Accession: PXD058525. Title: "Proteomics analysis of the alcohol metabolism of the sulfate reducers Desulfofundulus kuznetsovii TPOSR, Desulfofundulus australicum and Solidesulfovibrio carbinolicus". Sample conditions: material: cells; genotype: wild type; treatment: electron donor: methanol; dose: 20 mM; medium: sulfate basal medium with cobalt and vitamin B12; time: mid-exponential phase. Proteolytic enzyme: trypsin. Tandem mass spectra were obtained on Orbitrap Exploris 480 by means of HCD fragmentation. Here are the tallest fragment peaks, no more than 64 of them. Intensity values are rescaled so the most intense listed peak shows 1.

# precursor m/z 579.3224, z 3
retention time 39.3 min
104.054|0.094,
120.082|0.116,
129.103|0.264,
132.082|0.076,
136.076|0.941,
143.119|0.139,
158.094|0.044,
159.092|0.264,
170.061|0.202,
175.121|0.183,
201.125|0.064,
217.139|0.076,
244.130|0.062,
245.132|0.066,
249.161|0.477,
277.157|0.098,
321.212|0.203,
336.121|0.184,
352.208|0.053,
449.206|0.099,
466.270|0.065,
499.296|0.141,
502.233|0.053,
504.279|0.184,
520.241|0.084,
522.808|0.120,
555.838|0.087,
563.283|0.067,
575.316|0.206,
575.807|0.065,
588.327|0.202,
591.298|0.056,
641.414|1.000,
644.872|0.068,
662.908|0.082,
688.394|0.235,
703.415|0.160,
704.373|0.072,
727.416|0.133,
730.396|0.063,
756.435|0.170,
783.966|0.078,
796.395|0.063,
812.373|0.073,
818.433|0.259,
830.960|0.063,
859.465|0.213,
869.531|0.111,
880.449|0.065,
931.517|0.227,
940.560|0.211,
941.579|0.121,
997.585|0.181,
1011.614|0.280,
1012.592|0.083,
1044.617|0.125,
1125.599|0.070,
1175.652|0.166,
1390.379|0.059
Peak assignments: 175.121 [y1]; 641.414 [y6]; 321.212 [y6++]; 756.435 [y7]; 869.531 [y8]; 940.560 [y9]; 1011.614 [y10]; 730.396 [y14++]; 277.157 [b2]; 449.206 [b4]; 796.395 [b7]; 158.094 [y1-NH3]; 249.161 [a2]; 336.121 [internal GDY]; 136.076 [imm Y]
Best hit: YLGDYLAALDPGLAKR (confidence 99%)
Mass error: +8.6 ppm
Share of listed intensity explained: 44%
Bond coverage: 8 of 15
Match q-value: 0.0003
Protein match: Glycosyltransferase family 1 protein (C3Y92_14530, A0A4P6HMC7)
Measured neutral mass: 1734.945 Da
Order not shown by the fragments: Y1-L2, G3-D4, Y5-L6, P11-K15
Likely interfering peptide: WADKVGGDISIMLLDKASLER/4 at m/z 580.07, with 504.279 [y4]; 575.316 [y5]; 703.415 [y6]; 1044.617 [y9]; 1175.652 [y10]